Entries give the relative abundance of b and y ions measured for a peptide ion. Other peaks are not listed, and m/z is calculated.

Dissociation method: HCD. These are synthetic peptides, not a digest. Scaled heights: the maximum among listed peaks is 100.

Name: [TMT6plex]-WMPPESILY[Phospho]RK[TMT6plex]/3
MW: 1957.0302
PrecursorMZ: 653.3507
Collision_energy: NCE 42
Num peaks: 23
266.692 2 y2^2
376.276 35 y1
388.207 2 y3^2
416.250 96 b1
444.749 4 y4^2
501.291 2 y5^2
532.377 2 y2
544.807 22 y6^2
547.290 100 b2
644.343 4 b3
706.381 39 y9^2
771.901 4 y10^2
775.406 3 y3
791.888 1 b10^2
870.438 8 b5
888.491 4 y4
957.470 12 b6
1001.575 1 y5
1070.554 3 b7
1088.607 3 y6
1183.638 1 b8
1314.702 6 y8
1411.755 2 y9

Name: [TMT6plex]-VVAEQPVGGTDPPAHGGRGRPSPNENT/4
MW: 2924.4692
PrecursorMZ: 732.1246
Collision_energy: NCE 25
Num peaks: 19
428.307 4 b2
499.344 12 b3
548.605 8 y16^3
628.387 17 b4
639.637 1 y19^3
658.644 4 y20^3
724.018 75 y22^3
756.445 86 b5
766.704 2 y23^3
773.877 1 y15^2
822.404 61 y16^2
879.917 6 y17^2
930.441 5 y18^2
952.567 2 b7
958.952 18 y19^2
987.462 100 y20^2
1036.996 11 y21^2
1085.523 35 y22^2
1282.684 1 b11

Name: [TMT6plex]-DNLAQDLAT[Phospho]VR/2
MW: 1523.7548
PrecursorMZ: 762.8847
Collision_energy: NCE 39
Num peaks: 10
175.119 84 y1
274.187 47 y2
345.197 48 b1
459.240 42 b2
572.324 45 b3
643.361 41 b4
771.420 20 b5
886.447 100 b6
999.531 19 b7
1070.568 6 b8